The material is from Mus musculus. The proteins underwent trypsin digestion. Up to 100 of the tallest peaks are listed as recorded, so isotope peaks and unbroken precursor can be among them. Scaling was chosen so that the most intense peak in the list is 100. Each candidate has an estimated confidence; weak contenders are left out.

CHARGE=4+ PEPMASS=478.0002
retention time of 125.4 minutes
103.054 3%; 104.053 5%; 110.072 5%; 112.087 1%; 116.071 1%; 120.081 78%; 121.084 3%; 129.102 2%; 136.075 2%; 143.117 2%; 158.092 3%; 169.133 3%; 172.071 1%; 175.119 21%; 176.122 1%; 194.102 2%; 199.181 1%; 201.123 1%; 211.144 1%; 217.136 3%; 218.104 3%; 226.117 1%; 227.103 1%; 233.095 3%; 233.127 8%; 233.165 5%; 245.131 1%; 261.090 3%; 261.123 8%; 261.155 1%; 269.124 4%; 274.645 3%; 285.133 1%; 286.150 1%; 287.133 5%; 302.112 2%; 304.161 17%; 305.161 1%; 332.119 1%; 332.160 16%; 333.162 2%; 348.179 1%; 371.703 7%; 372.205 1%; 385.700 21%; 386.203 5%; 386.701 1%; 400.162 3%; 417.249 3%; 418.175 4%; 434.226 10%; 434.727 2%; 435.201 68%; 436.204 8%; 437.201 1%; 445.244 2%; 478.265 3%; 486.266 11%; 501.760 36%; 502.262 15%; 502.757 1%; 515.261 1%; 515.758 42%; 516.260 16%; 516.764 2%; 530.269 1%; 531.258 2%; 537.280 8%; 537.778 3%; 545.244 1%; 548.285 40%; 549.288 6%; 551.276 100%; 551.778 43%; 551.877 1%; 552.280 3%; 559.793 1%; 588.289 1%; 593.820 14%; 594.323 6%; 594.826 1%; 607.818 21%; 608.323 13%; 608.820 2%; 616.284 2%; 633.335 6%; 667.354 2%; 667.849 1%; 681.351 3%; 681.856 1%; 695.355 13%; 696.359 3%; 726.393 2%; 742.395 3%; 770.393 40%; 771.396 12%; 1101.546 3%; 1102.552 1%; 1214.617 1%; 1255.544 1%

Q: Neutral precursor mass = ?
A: Taking the proton mass 1.00728 off the m/z and then multiplying by 4 gives 1907.972 Da.

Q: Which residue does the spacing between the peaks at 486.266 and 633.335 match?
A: A gap of 147.069 fits phenylalanine (F), residue mass 147.068.

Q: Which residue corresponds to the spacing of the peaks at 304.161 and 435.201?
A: For a gap of 131.040, the match is methionine (M), with residue mass 131.040.

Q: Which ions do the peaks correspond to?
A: 175.119 y1, 304.161 y2, 435.201 y3, 218.104 y3++, 548.285 y4, 274.645 y4++, 695.355 y5, 348.179 y5++, 486.266 b4, 633.335 b5, 770.393 b6, 385.700 b6++, 434.226 b7++, 515.758 b8++, 1101.546 b9, 551.276 b9++, 607.818 b10++, 681.351 b11++, 158.092 y1-NH3, 286.150 y2-H2O, 287.133 y2-NH3, 418.175 y3-NH3, 530.269 y4-H2O, 531.258 y4-NH3, 742.395 a6, 217.136 internal LM-CO, 233.095 internal ME-CO, 233.127 internal PY-CO, 245.131 internal LM, 261.090 internal ME, 261.123 internal PY, 285.133 internal FH, 332.160 internal PYA, 400.162 internal DFH, 445.244 internal PYAI, 104.053 Imm-M, 110.072 Imm-H, 112.087 Imm-R-NH3, 120.081 Imm-F, 136.075 Imm-Y, 121.084 Imm-F iso1, 176.122 y1 iso1, 333.162 internal PYA iso1, 386.203 b6++ iso1, 386.701 b6++ iso2, 434.727 b7++ iso1, 436.204 y3 iso1, 516.260 b8++ iso1, 516.764 b8++ iso2, 549.288 y4 iso1, 551.778 b9++ iso1, 552.280 b9++ iso2, 608.323 b10++ iso1, 608.820 b10++ iso2, 681.856 b11++ iso1, 696.359 y5 iso1, 771.396 b6 iso1, 1102.552 b9 iso1

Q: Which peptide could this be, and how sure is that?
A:
1. TRLDFHPYAIFLMER (confidence 0.99)

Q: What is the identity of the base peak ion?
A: m/z 551.276 is b9++: the first 9 residues (TRLDFHPYA), charge 2+.

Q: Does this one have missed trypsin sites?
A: Missed cleavage count: 1; located after R2.

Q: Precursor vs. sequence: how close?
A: Expected m/z 478.0002; deviation 0.0 ppm.